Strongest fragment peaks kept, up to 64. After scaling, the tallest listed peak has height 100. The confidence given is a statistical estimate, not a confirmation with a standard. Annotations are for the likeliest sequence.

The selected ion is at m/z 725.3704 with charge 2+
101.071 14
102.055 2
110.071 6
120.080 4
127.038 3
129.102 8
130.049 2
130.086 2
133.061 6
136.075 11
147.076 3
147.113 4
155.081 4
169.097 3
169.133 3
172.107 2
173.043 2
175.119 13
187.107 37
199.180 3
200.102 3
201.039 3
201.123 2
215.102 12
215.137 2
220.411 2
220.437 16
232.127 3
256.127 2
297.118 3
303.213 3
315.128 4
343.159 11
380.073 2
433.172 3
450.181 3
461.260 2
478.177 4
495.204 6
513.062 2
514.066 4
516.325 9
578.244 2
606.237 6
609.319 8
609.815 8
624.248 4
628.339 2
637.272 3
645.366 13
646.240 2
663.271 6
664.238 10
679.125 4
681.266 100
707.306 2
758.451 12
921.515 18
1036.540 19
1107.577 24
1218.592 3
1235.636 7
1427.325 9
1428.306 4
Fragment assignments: imm Q (101.07) | imm E (102.06) | imm Y (136.08) | int. QA-CO (172.11) | y1 (175.12) | a2 (187.11) | int. QA (200.10) | b2 (215.10) | y2 (303.21) | int. QAD (315.13) | b3 (343.16) | y7++ (461.26) | y4 (516.33) | y10-H2O++ (609.32) | y10-NH3++ (609.82) | y5-NH3 (628.34) | y5 (645.37) | y6 (758.45) | y7 (921.52) | y8 (1036.54) | y9 (1107.58) | y10 (1235.64)
Match: DVQADYIENVKR
Est. probability: 0.99
Formula: C62H100N18O22
Mass error: +0.2 ppm
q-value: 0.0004
Protein match: Uncharacterized protein (PF3D7_0726400, C0H4P4)
Species: Plasmodium falciparum
Order taken from the database: D1-V2, N9-V10

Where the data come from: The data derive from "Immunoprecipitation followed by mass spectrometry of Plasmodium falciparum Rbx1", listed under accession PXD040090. The biological source of the sample is Plasmodium falciparum 3D7. Sample details: treatment: Myc-Trap immunoprecipitation; extract: anti-Myc immunoprecipitate eluate. The peptides result from digestion with trypsin. The instrument in this experiment was Q Exactive HF; ions were fragmented by HCD.